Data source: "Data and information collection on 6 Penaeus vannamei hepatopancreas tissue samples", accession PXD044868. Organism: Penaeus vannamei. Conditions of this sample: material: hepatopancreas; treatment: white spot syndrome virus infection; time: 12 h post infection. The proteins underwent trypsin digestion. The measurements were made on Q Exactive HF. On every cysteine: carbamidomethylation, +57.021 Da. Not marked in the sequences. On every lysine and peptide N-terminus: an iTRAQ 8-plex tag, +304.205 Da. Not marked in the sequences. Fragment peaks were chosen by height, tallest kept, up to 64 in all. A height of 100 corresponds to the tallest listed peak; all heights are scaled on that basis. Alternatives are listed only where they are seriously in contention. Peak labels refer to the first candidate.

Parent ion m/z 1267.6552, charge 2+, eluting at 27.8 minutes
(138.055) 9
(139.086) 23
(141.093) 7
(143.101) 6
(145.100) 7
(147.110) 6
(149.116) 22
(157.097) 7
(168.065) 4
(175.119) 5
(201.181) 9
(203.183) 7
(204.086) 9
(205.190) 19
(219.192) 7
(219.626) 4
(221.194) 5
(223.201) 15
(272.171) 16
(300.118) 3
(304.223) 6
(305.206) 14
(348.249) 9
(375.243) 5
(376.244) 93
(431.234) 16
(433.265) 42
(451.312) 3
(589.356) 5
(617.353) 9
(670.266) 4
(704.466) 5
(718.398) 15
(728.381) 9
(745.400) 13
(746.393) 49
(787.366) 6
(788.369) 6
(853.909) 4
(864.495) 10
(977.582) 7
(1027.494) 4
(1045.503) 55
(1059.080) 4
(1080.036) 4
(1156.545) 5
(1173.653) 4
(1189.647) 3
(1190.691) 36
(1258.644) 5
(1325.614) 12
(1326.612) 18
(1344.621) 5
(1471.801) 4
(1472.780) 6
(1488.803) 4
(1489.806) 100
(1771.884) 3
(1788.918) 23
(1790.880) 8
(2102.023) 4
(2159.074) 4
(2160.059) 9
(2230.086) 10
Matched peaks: 175.119 = y1, 272.171 = y2, 704.466 = y3, 864.495 = y4, 977.582 = y5, 1190.691 = y7, 1489.806 = y10, 745.400 = y10^2, 1788.918 = y13, 2102.023 = y16, 2159.074 = y17, 1080.036 = y17^2, 376.244 = b1, 433.265 = b2, 617.353 = b4, 746.393 = b5, 1045.503 = b8, 1344.621 = b11, 1173.653 = y7-NH3, 1471.801 = y10-H2O, 1472.780 = y10-NH3, 1771.884 = y13-NH3, 728.381 = b5-H2O, 1027.494 = b8-H2O, 1326.612 = b11-H2O, 348.249 = a1, 589.356 = a4, 718.398 = a5, 1258.644 = precursor-H2O^2, 300.118 = int(PSD)
Candidate sequences:
1. AGPSEPSDPSDNVICKPR 0.99
Formula: C93[13C]14H176N30[15N]2O36S
Mass error: -3.9 ppm
Bonds covered: 11 of 17
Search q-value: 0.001
Observed mass: 2533.296 Da
Residues the ladder does not order: P3-S4, P6-D8, P9-D11, N12-V13